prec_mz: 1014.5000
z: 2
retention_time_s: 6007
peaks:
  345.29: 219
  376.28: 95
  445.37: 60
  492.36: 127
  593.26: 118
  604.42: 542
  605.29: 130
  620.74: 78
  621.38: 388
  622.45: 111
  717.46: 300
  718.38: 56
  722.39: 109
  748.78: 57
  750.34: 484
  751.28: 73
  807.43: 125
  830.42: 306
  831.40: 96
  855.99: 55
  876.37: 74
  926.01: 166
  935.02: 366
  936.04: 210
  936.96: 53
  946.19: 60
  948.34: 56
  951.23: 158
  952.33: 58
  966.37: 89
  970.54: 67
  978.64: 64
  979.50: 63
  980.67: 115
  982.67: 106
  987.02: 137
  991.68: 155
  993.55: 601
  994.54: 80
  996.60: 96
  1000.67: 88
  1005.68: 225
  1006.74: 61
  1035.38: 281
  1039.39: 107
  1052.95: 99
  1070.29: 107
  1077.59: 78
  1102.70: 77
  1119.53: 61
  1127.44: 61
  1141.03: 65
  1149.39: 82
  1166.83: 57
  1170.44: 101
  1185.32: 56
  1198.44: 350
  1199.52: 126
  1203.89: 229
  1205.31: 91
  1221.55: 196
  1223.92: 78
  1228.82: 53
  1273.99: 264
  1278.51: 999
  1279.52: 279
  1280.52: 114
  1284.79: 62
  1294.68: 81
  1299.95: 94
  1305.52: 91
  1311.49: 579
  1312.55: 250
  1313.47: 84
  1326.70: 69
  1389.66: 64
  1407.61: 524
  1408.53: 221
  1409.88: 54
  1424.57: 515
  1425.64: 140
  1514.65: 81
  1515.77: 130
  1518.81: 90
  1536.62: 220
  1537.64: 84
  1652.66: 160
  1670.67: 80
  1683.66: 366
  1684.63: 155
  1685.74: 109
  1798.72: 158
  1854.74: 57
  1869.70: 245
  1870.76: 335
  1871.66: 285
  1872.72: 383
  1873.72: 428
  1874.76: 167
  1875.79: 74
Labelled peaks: y(1) at 376.28, y(2) at 604.42, y(3) at 717.46, y(4) at 830.42, y(5) at 993.55, y(6) at 1221.55, y(7) at 1278.51, y(8) at 1407.61, y(9) at 1536.62, y(10) at 1683.66, b(1) at 345.29, b(2) at 492.36, b(3) at 621.38, b(4) at 750.34, b(5) at 807.43, b(6) at 1035.38, b(7) at 1198.44, b(8) at 1311.49, b(9) at 1424.57, b(10) at 1652.66, y(8)-H2O at 1389.66, a(3) at 593.26, a(4) at 722.39, a(7) at 1170.44, parent-H2O²⁺ at 1005.68, y(2)+i at 605.29, b(3)+i at 622.45, y(3)+i at 718.38, b(4)+i at 751.28, y(4)+i at 831.40, y(5)+i at 994.54, b(7)+i at 1199.52, y(7)+i at 1279.52, b(8)+i at 1312.55, y(8)+i at 1408.53, b(9)+i at 1425.64, y(9)+i at 1537.64, y(10)+i at 1684.63
Best match: (tmt)-DFEEGC(nem)YLLC(nem)K(tmt)
ID confidence: confident, 99%
Modifications: a TMT 6/10/11-plex tag on the N-terminus, N-ethylmaleimide on C6, N-ethylmaleimide on C10 and a TMT 6/10/11-plex tag on K11
Molecular formula: C86[13C]8H140N16[15N]2O27S2
Monoisotopic mass: 2026.9786 Da
Intensity explained: 57%
Bond coverage: 10 of 10
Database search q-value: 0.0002
From protein: Dihydroxyacetone phosphate acyltransferase (Gnpat, P98192)

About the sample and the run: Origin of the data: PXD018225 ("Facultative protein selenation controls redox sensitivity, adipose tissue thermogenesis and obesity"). Species sampled: Mus musculus. Digested with trypsin. Instrument used: LTQ Orbitrap Velos. Fragmentation used: CID. Fragment tolerance: 0.5 m/z.